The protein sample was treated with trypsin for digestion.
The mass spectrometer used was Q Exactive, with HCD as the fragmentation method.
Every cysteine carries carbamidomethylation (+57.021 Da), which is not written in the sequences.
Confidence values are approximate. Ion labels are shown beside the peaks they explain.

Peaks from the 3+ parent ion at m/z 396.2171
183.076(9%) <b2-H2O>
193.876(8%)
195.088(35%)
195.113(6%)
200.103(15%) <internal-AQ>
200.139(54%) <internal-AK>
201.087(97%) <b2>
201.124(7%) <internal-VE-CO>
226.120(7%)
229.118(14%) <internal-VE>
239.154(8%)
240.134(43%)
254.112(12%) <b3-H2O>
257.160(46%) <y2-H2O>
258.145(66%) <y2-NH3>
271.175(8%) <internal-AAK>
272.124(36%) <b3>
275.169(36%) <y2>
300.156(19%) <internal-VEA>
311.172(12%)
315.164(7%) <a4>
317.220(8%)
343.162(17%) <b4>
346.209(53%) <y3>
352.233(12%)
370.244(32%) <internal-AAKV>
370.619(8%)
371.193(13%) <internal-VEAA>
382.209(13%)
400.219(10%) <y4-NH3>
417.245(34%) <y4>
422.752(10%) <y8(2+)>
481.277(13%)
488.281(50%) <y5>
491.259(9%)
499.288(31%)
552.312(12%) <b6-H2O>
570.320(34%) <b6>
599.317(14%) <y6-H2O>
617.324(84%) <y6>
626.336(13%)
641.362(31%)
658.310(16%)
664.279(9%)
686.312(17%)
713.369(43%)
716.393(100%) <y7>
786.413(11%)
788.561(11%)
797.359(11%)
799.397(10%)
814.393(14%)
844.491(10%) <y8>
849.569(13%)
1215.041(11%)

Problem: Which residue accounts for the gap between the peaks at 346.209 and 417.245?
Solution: Delta = 71.036; match: alanine (A) (residue mass 71.037).

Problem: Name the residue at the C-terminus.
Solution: Lysine, K.

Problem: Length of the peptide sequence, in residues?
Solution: The peptide is 12 residues long.

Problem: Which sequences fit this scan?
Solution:
1) AEAAKVEAAAQK (prob. 0.90)

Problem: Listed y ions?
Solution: y2, y3, y4, y5, y6, y7 and y8.

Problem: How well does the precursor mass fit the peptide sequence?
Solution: The calculated value is m/z 396.2191, and the resulting error is -4.9 ppm.

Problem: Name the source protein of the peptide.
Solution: Uncharacterized protein (LMXM_11_1030, E9ANP7), residues 248 to 259.